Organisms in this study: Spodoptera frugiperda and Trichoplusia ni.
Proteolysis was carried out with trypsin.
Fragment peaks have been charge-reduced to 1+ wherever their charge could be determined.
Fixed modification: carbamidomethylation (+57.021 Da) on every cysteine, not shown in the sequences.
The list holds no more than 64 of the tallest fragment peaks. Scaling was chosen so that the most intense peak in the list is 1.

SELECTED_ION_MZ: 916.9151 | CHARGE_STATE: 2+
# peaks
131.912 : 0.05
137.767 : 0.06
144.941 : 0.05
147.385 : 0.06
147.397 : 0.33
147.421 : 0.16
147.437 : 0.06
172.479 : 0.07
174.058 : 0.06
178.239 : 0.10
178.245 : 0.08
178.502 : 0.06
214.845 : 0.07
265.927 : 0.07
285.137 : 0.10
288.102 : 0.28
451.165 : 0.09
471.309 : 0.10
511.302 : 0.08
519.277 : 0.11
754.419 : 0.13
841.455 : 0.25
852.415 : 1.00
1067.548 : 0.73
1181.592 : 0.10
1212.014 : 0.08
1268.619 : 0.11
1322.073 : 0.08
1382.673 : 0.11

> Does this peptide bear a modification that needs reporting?
Yes, the following: acetylation on the N-terminus.

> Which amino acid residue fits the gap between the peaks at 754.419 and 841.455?
A gap of 87.036 fits serine (S), residue mass 87.032.

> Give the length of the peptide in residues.
Its length is 16 residues.

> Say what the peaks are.
m/z 471.309: y(4)
m/z 754.419: y(7)
m/z 841.455: y(8)
m/z 1067.548: y(10)
m/z 1181.592: y(11)
m/z 1268.619: y(12)
m/z 1382.673: y(13)
m/z 174.058: b(1)
m/z 288.102: b(2)
m/z 451.165: b(3)

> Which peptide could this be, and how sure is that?
(ac)-MNYNSNPESPADRPAK [0.99]

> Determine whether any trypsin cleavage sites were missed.
There are none.

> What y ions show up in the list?
y4, y7, y8, y10, y11, y12 and y13.

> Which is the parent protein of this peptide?
Plasmolipin-like (LOC113501480, A0A7E5WCK0, Trichoplusia ni), residues 1 to 16.

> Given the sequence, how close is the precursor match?
Taking 916.9152 as the calculated m/z, the error equals -0.1 ppm.